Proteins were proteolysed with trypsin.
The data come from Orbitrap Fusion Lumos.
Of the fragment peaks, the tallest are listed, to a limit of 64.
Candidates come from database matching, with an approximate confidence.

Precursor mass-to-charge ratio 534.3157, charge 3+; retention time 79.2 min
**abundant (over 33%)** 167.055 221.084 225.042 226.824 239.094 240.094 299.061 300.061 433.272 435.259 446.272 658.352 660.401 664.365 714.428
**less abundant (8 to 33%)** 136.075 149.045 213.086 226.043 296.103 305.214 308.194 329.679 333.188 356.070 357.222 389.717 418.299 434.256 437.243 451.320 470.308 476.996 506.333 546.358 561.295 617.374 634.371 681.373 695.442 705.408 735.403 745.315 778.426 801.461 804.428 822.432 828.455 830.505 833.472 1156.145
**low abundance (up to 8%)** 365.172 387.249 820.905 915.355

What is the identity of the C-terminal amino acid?
R, that is, arginine.

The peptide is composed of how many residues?
It contains 12 residues.

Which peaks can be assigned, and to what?
658.35 is y6, 660.40 is b3, 433.27 is b1, 446.27 is y4, 830.51 is b5, 329.68 is y6²⁺, 546.36 is b2, 561.30 is y5, 828.46 is y8, 305.21 is cleaved tag, 333.19 is y3

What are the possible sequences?
[TMTpro]-QLNLGLPDLASR (very strong, 99%)

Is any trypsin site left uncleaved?
Zero missed sites.